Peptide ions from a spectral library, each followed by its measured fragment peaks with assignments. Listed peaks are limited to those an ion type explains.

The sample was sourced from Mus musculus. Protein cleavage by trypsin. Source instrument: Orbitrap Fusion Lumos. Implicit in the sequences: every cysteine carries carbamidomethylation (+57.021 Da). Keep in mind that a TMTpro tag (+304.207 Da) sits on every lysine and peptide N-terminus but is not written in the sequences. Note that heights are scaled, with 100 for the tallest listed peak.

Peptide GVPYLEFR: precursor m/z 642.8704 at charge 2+
102.056 11 imm. E
112.088 7 imm. R-NH3
120.081 24 imm. F
136.076 16 imm. Y
158.093 23 y1-NH3
175.120 66 y1
305.163 26 y2-NH3
305.216 7 whole tag
322.189 100 y2
362.237 41 b1
374.208 28 internal PYL
451.232 7 y3
461.306 74 b2
503.252 39 internal PYLE
547.291 6 y4-NH3
564.318 6 y4
693.431 14 a4
721.423 47 b4
807.408 31 y6-NH3
824.434 50 y6
834.513 11 b5
906.469 6 y7-NH3
923.500 7 y7
963.549 13 b6
Confidence: very strong, 99%

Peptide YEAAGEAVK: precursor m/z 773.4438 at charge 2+
305.216 67 whole tag
440.283 30 a1
451.322 100 y1
468.281 49 b1
550.394 34 y2
597.321 61 b2
621.431 35 y3
668.361 50 b3
739.403 45 b4
807.485 30 y5
878.524 28 y6
925.458 68 b6
996.498 50 b7
1095.559 31 b8
Confidence: very strong, 99%

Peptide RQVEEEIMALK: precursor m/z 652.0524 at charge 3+
102.056 26 imm. E
305.216 17 whole tag
451.323 100 y1
538.291 75 b6^2
564.406 34 y2
594.834 34 b7^2
635.441 28 y3
766.478 25 y4
1075.586 37 b6
1319.698 21 b8
Confidence: very strong, 99%

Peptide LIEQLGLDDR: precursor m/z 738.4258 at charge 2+
101.071 24 imm. Q
175.119 86 y1
290.147 100 y2
305.215 63 whole tag
371.194 19 internal IEQ
390.307 25 a1
418.300 56 b1
575.281 14 y5
660.430 26 b3
788.492 19 b4
958.605 11 b6
Confidence: very strong, 99%

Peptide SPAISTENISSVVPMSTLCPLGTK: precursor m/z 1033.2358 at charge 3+
200.140 8 internal NI-CO
201.106 7 internal PM-CO
228.135 6 internal NI
229.101 11 internal PM
244.094 7 internal EN
305.216 14 whole tag
316.133 9 internal PMS
345.142 13 internal TEN
392.248 37 b1
432.174 14 internal STEN
451.323 37 y1
532.342 7 a3
552.371 18 y2
560.339 54 b3
645.433 9 a4
673.423 100 b4
722.474 11 y4
742.447 13 b5-H2O
760.456 42 b5
801.522 9 y5-H2O
819.530 92 y5
843.493 12 b6-H2O
861.506 18 b6
962.553 7 a7
979.562 31 y6
990.546 27 b7
1104.590 44 b8
1217.674 10 b9
1373.735 7 b11-H2O
1508.821 14 y11
Confidence: very strong, 99%